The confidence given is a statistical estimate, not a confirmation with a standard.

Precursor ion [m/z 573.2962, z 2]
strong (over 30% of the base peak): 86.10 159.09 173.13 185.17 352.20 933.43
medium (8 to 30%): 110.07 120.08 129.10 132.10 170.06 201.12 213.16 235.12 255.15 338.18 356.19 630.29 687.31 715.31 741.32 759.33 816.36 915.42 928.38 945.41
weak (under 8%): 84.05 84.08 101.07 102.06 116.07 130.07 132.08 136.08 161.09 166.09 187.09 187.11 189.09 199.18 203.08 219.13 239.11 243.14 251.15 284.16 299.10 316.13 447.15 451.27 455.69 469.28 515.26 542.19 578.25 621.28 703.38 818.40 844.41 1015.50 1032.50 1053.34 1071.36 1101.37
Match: LVDDSFLHTV (99%)
Chemical formula: C52H80N12O17
Monoisotopic mass: 1144.5764 Da
Error: +1.2 ppm
Protein's organism: Homo sapiens
Measured neutral mass: 1144.578 Da
Order not shown by the fragments: S5-F6, T9-V10
Identified fragments: Imm-L/I = 86.10, a2 = 185.17, y8 = 933.43, b2 = 213.16, y3 = 356.19, y8-18 = 915.42, y3-18 = 338.18, Imm-H = 110.07, Imm-F = 120.08, y2-18 = 201.12, y9 = 1032.50, internal HT = 239.11, y6 = 703.38, y7 = 818.40, y2 = 219.13, internal LH = 251.15, y4-18 = 451.27, y4 = 469.28
Likely co-fragmented peptide: SLWEDYPHV, 2+, precursor 573.27. Ions: y2 = 255.15, y3 = 352.20, y4 = 515.26, y5 = 630.29, y6 = 759.33, y7 = 945.41

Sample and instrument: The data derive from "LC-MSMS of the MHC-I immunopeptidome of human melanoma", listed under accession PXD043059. Biological source: Homo sapiens. Sample details: extract: MHC class I immunoprecipitated peptides. Digestion: none; peptides measured without protease treatment. The experiment used orbitrap as its mass spectrometer.